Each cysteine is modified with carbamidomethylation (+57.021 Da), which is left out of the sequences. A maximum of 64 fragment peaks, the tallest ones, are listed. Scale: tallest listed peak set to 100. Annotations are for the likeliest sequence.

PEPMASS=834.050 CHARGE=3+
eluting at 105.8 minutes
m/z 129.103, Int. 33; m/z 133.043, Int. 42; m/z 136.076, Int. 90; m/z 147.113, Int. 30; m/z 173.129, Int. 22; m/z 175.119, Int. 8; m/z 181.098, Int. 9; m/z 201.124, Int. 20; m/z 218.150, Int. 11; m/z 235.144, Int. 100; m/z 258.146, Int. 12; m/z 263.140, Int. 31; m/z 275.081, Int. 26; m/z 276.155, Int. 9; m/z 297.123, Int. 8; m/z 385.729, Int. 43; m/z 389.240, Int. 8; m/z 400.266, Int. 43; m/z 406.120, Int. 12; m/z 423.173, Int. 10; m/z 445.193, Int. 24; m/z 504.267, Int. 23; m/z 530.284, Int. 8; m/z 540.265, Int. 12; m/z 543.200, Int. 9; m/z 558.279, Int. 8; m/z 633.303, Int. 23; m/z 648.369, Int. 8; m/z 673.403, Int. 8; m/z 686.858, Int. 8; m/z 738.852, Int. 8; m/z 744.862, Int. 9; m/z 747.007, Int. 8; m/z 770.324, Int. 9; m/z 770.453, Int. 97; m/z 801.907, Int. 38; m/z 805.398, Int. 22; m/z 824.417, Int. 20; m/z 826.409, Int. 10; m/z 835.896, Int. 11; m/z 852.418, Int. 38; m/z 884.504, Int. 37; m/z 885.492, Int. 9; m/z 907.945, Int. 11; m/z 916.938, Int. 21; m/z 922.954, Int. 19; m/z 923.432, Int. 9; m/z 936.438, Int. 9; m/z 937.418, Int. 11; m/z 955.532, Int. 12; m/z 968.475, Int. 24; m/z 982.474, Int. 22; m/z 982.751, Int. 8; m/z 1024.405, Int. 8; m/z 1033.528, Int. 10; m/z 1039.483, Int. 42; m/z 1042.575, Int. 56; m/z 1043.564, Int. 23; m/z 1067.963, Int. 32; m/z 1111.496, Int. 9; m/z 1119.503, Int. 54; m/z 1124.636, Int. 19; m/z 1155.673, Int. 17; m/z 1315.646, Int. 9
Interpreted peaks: 129.103 = y(1)-H2O | 133.043 = Imm-C(cam) | 136.076 = Imm-Y | 147.113 = y(1) | 173.129 = internal IS-CO | 201.124 = internal IS | 235.144 = a(2) | 263.140 = b(2) | 275.081 = internal CN | 385.729 = y(7)++ | 400.266 = y(3) | 406.120 = internal CNM | 423.173 = b(3) | 673.403 = y(6) | 770.453 = y(7) | 801.907 = y(15)++ | 852.418 = y(16)++ | 884.504 = y(8) | 907.945 = y(17)-H2O++ | 916.938 = y(17)++ | 955.532 = y(9) | 982.474 = y(18)++ | 1039.483 = y(19)++ | 1042.575 = y(10) | 1119.503 = y(20)++
Interpretation: VYCNMETGETCISANPSSVPRK, secure
Modified residues: only the fixed ones
Monoisotopic mass: 2499.1192 Da
Matched intensity: 65%
Organism: Homo sapiens
Measured neutral mass: 2499.128 Da

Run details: The sample was taken from Homo sapiens. Sample conditions: material: cell line; strain: IOSE7576. Protease used: trypsin. MS2 fragmentation method: HCD.